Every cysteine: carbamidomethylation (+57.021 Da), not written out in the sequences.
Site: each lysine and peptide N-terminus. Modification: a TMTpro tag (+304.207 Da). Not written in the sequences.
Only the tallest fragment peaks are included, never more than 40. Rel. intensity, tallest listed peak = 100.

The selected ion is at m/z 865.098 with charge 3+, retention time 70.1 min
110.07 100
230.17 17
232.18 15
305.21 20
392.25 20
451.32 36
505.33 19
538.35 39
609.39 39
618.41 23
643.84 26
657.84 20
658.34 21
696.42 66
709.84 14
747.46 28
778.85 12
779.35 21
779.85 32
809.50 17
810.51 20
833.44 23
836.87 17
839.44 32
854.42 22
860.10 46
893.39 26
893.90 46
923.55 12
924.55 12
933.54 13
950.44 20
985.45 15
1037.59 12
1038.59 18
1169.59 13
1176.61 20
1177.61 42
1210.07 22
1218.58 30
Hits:
1. SLLEGQEDHY[+79.9663]NNLSASK (firm)
Elemental formula: C96[13C]14H176N25[15N]4O40P
Matched intensity: 51%
Bonds covered: 12 of 16
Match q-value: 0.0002
Protein: Keratin, type I cytoskeletal 19 (KRT19, P08727)
Protein positions: 382-398
Species: Homo sapiens
Precursor neutral mass: 2592.272 Da
Order not fixed by the main ion series: G5-D8, H9-Y10
Peak identities:
110.07  imm. H
305.21  whole tag
392.25  b1
451.32  y1
505.33  b2
538.35  y2
609.39  y3
618.41  b3
696.42  y4
747.46  b4
778.85  b10 2+
779.35  b10 2+ iso1
779.85  b10 2+ iso2
809.50  y5
923.55  y6
924.55  y6 iso1
1037.59  y7
1176.61  b8

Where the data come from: Taxon: Homo sapiens. Conditions of this sample: material: pancreatic cancer cells. Enzymatic digestion was performed using trypsin. Note that the data were acquired on Orbitrap Exploris 480 with HCD fragmentation.